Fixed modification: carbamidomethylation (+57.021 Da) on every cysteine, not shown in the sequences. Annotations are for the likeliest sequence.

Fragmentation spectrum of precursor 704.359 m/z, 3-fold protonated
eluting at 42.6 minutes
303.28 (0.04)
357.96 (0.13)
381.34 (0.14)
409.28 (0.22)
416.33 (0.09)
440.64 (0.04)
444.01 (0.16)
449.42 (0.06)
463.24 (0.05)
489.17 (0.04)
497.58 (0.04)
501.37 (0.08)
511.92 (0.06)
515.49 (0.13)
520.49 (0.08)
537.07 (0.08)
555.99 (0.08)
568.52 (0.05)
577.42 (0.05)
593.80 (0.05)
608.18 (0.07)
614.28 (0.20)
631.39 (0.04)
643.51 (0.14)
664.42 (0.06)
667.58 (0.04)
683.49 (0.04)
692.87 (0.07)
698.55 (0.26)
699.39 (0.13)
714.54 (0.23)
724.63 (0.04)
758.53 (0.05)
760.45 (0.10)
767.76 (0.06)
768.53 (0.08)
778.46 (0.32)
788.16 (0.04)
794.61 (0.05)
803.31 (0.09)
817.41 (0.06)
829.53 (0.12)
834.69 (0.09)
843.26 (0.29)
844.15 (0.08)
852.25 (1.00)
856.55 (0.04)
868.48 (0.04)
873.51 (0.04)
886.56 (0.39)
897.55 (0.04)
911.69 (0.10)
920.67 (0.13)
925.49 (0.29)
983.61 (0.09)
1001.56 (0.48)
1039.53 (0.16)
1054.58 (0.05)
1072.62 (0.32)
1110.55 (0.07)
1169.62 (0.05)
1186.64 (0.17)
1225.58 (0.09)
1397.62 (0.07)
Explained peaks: 303.28 y2; 357.96 y6++; 409.28 b4; 416.33 y3; 444.01 y8++; 463.24 b9++; 501.37 y9++; 515.49 y4; 520.49 b10++; 537.07 y10++; 555.99 b11++; 577.42 b6; 593.80 y11++; 614.28 y17+++; 643.51 y5; 664.42 b7; 667.58 y12++; 698.55 precursor-H2O+++; 714.54 y6; 724.63 y13++; 760.45 b8-H2O; 778.46 b8; 794.61 y15-H2O++; 803.31 y15++; 829.53 y7; 852.25 y16++; 868.48 y8-H2O; 886.56 y8; 911.69 y17-H2O++; 920.67 y17++; 925.49 b9; 1001.56 y9; 1039.53 b10; 1054.58 y10-H2O; 1072.62 y10; 1110.55 b11; 1169.62 y11-NH3; 1186.64 y11; 1225.58 b12; 1397.62 b14
Candidates, best first:
1. GTIHPASNFNADGDAQVLRK - confident
Mods: none | Intensity explained: 78% | Bond coverage: 16 of 19 | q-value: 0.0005 | Order taken from the database: G1-I3, R19-K20

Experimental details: The sample is from Pogona vitticeps. Enzyme: trypsin. Instrument | Orbitrap Fusion Lumos. Fragment tolerance: 0.5 m/z.